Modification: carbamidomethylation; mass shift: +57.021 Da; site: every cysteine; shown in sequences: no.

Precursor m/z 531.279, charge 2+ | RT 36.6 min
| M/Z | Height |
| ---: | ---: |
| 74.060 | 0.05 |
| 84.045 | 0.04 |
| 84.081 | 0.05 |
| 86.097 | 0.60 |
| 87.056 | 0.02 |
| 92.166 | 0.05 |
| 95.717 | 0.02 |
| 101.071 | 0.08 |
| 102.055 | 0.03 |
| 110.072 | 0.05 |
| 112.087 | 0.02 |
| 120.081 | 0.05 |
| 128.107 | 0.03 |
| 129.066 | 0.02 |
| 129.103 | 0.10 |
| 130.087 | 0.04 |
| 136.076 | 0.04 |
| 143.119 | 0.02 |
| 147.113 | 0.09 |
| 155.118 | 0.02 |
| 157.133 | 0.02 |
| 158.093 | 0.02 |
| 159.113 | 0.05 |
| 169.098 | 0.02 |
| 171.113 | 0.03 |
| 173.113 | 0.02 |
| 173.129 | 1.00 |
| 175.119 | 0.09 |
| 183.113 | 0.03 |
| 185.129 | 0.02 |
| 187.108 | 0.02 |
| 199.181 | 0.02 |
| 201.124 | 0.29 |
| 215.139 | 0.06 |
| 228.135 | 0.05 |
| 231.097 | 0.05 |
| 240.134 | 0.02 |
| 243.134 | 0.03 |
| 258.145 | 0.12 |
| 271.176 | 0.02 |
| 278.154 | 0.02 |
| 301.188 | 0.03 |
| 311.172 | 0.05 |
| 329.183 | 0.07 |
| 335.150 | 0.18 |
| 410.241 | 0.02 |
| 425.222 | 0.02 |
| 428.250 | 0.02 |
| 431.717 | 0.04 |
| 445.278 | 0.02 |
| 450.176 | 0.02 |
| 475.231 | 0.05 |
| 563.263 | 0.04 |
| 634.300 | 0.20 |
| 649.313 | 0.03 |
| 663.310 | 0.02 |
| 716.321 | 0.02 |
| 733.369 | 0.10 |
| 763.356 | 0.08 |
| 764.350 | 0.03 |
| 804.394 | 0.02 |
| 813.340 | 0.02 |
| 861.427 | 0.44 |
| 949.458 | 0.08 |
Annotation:
ion	m/z
y1+ +R	175.119
y2+ +C	335.150
y3+ +D	450.176
y4+ +L	563.263
y5+ +A	634.300
y6+ +V	733.369
y8+ +GA	861.427
b2+ +TV	201.124
b3+ +G	258.145
b4+ +A	329.183
b5+ +V	428.250
y1-NH3+	158.093
b2-H2O+	183.113
b3-H2O+	240.134
b4-H2O+	311.172
b5-H2O+	410.241
a1+	74.060
a2+	173.129
a4+	301.188
internal-GA-CO	101.071
internal-GA	129.066
internal-AV-CO	143.119
internal-AL-CO	157.133
internal-AV	171.113
internal-AL	185.129
internal-VGA	228.135
imm. L/I	86.097
imm. R-NH3	112.087
Best candidate: TVGAVALDCR, probability 0.99
Mods: only the fixed ones
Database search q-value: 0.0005
Source protein: Isoaspartyl peptidase/L-asparaginase (Asrgl1, Q8C0M9)
Position in protein: 185-194
Neutral mass: 1060.543 Da

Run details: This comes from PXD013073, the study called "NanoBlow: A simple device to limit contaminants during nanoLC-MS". The material is from Mus musculus. Sample details: material: brain tryptic digest; dose: 100 ng peptide injected. The digest was prepared with trypsin. The spectra come from Q Exactive, and fragmentation was by HCD.